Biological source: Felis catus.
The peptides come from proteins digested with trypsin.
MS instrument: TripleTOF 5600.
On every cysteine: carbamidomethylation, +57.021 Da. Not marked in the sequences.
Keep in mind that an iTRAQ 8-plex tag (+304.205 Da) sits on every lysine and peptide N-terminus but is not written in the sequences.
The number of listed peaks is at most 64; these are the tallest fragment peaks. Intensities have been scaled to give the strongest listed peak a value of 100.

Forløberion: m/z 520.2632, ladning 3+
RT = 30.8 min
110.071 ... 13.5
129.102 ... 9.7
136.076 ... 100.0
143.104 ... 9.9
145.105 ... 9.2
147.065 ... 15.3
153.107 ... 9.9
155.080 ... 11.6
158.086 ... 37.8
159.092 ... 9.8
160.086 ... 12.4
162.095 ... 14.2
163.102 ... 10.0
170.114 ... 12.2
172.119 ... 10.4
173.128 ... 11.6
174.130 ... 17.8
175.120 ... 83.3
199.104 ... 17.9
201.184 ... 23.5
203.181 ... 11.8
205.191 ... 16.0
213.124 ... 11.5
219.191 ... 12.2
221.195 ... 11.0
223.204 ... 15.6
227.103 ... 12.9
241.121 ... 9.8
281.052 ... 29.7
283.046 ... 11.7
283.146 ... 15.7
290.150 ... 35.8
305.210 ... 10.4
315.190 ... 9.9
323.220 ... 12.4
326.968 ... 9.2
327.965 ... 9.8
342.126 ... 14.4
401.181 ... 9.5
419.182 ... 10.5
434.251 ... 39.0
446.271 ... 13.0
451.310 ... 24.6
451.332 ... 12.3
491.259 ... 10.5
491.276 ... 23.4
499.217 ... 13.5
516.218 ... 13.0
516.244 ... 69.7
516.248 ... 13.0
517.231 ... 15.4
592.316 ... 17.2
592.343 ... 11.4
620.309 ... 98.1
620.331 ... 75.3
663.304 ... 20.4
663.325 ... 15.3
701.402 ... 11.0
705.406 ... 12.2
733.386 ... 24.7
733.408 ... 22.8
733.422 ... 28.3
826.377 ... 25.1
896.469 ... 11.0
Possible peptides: {"EGELYFPEDR": "very strong"}
Modifications: only the fixed ones
Elemental formula: C63[13C]7H103N16[15N]O23
Share of listed intensity explained: 45%
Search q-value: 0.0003
Protein match: TATA box binding protein associated factor (TAF) histone-like fold domain-containing protein (TAF6L, A0ABI8A7Y0)
Location: 189-198
Organism: Felis catus
Residues the ladder does not order: none
Interpreted peaks:
y1	175.120
y2	290.150
y3	419.182
y4	516.244
y5	663.304
y6	826.377
b1	434.251
b2	491.276
b3	620.309
b4	733.408
b5	896.469
y3-H2O	401.181
y4-NH3	499.217
a3	592.316
a4	705.406
int PE	227.103
imm Y	136.076